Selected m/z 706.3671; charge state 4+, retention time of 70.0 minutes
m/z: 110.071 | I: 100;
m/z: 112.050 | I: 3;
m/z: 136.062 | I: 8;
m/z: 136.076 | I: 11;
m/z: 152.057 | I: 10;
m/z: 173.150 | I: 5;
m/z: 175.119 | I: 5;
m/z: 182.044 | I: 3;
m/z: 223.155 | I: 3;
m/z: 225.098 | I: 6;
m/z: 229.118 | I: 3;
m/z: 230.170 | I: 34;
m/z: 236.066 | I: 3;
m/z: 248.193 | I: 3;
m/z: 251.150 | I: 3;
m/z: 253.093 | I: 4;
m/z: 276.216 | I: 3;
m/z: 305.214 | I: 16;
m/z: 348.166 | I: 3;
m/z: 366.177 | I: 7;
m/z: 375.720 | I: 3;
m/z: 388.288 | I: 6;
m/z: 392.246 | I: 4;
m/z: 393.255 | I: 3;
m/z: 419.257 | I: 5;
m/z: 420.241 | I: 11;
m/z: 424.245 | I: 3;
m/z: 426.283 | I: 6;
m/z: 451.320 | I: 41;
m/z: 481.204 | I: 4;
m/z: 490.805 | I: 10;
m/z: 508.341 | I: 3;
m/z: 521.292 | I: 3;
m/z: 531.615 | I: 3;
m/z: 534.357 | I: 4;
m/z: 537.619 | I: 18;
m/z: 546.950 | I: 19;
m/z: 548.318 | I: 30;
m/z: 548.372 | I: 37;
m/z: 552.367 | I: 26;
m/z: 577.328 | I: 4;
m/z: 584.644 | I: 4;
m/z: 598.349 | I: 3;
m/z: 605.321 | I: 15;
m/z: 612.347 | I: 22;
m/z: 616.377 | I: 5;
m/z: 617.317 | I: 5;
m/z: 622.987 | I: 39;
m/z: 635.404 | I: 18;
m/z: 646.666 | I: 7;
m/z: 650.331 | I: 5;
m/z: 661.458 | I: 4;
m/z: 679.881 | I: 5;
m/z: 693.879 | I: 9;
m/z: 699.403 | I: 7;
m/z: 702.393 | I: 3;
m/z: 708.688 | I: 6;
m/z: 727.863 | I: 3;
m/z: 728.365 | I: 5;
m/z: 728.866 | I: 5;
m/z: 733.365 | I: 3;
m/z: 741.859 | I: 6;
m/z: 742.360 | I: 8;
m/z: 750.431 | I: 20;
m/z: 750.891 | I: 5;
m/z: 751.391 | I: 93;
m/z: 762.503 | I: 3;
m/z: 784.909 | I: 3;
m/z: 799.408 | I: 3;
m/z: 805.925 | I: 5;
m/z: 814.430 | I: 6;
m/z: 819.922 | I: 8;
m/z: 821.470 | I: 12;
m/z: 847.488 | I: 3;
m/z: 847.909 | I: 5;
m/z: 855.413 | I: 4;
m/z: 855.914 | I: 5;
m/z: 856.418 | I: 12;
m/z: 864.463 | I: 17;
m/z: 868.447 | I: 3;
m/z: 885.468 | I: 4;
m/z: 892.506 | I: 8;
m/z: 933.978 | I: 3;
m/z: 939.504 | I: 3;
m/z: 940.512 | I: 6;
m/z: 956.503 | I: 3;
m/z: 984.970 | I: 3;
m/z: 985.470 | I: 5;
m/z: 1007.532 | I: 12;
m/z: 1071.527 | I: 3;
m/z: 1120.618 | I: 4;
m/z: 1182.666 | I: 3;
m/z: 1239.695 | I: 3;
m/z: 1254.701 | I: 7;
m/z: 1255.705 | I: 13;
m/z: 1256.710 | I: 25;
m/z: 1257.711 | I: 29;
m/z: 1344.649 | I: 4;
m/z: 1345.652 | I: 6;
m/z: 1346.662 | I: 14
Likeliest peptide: [TMTpro]-NK[TMTpro]EDQYDHLDAADM[Oxidation]TK[TMTpro]
Probability correct: 99%
Formula: C102[13C]21H195N25[15N]6O41S | Calculated monoisotopic mass: 2821.4374 Da | Bond coverage: 15 of 15 | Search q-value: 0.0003 | Protein: Heat shock 70 kDa protein 4 (HSPA4, P34932) | Species: Homo sapiens | Observed mass: 2821.439 Da | Order not fixed by the main ion series: none
Assignments:
y1 +K[TMTpro] 451.320
y2 +T 552.367
y3 +M[Oxidation] 699.403
y4 +D 814.430
y5 +A 885.468
y6 +A 956.503
y7 +D 1071.527
b1 +[TMTpro]-N 419.257
b2++ +K[TMTpro] 426.283
b3++ +E 490.805
b4++ +D 548.318
b5++ +Q 612.347
b6++ +Y 693.879
b7++ +D 751.391
b8++ +H 819.922
b8+++ 546.950
b9+++ +L 584.644
b10++ +D 933.978
b10+++ 622.987
b11+++ +A 646.666
b13+++ +AD 708.688
y2-H2O 534.357
y3-CH4SO 635.404
y4-CH4SO 750.431
y5-CH4SO 821.470
y5-NH3 868.447
y6-CH4SO 892.506
y7-CH4SO 1007.532
y8-CH4SO 1120.618
y12-H2O++ 855.413
internal-HL-CO 223.155
internal-DH-CO 225.098
internal-LD 229.118
internal-HL 251.150
internal-DH 253.093
internal-DHL 366.177
internal-DHLD 481.204
imm(H) 110.071
imm(Y) 136.076
intact tag 305.214
y12-H2O++ iso1 855.914
Looks chimeric with: [TMTpro]-SEETLPK[TMTpro] (2+, m/z 706.42): b2 521.292, y2 548.372, b3 650.331, y3 661.458, y4 762.503, b5 864.463

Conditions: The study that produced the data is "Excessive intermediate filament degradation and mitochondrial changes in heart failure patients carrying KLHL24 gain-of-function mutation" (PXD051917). The biological source of the sample is Homo sapiens. Cleaved with trypsin. Instrument: Orbitrap Exploris 480 (fragmentation by HCD).